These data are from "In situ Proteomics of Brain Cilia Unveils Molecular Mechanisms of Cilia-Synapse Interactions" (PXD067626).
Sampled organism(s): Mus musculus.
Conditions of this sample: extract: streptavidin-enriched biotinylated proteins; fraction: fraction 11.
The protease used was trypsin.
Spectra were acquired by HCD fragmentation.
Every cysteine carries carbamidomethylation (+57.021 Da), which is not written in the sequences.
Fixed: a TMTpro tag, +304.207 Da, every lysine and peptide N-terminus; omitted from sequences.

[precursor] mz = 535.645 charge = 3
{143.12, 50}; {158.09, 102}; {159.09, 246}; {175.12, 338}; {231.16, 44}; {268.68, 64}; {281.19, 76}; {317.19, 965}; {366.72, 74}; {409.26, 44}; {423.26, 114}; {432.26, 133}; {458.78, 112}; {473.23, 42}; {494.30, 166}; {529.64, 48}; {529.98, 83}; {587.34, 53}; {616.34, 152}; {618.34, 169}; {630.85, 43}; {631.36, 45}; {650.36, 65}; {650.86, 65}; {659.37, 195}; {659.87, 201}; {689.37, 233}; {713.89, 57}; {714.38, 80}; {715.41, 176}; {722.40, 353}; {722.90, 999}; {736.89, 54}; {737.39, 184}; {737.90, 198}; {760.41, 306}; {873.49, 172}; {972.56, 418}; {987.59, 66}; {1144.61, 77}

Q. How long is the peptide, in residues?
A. It has 12 residues.

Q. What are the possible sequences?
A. RGDVLAAWSGIR (99%)

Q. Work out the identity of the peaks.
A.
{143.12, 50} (?); {158.09, 102} (y1-NH3); {159.09, 246} (immonium W); {175.12, 338} (y1); {231.16, 44} (b1(2+)); {268.68, 64} (?); {281.19, 76} (?); {317.19, 965} (b3(2+)); {366.72, 74} (b4(2+)); {409.26, 44} (?); {423.26, 114} (b5(2+)); {432.26, 133} (y4); {458.78, 112} (b6(2+)); {473.23, 42} (?); {494.30, 166} (b7(2+)); {529.64, 48} (p-H2O(3+)); {529.98, 83} (p-H2O(3+) isotope); {587.34, 53} (b8(2+)); {616.34, 152} (b3-NH3); {618.34, 169} (y5); {630.85, 43} (b9(2+)); {631.36, 45} (b9(2+) isotope); {650.36, 65} (b10-H2O(2+)); {650.86, 65} (b10-H2O(2+) isotope); {659.37, 195} (b10(2+)); {659.87, 201} (b10(2+) isotope); {689.37, 233} (y6); {713.89, 57} (?); {714.38, 80} (?); {715.41, 176} (b4-NH3); {722.40, 353} (?); {722.90, 999} (?); {736.89, 54} (?); {737.39, 184} (?); {737.90, 198} (?); {760.41, 306} (y7); {873.49, 172} (y8); {972.56, 418} (y9); {987.59, 66} (b7); {1144.61, 77} (y11)